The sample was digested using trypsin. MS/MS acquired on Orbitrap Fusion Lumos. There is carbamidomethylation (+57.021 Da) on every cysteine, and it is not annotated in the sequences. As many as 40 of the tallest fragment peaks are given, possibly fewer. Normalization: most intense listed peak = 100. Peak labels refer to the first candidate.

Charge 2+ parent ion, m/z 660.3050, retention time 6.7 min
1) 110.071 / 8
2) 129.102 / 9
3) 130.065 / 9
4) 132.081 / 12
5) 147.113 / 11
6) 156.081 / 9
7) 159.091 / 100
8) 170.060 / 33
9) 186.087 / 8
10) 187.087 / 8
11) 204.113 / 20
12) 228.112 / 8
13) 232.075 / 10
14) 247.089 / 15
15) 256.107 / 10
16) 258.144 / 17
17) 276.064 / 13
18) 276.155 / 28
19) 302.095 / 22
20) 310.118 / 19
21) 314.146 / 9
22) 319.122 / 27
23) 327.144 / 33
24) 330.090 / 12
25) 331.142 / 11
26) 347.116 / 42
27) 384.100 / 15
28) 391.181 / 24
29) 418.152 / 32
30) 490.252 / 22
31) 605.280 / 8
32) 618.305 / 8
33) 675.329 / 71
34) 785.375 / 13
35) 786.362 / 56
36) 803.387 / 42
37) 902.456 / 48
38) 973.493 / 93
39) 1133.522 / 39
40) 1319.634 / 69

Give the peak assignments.
  159.091 imm(W)
  973.493 y9
  675.329 y6
  786.362 y7-NH3
  902.456 y8
  347.116 b2
  803.387 y7
  1133.522 y10
  418.152 b3
  276.155 y2
  319.122 a2
  391.181 y3
  490.252 y4
  258.144 y2-H2O
  785.375 y7-H2O
  331.142 int. CAV
  147.113 y1
  232.075 int. CA
  314.146 int. QGQ
  129.102 y1-H2O
  618.305 y5
  186.087 int. QG

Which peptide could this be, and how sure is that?
- WCAVQGQVDEK (confidence 99%)

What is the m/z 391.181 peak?
It is y3 at m/z 391.181: the last 3 residues (DEK), charge 1+.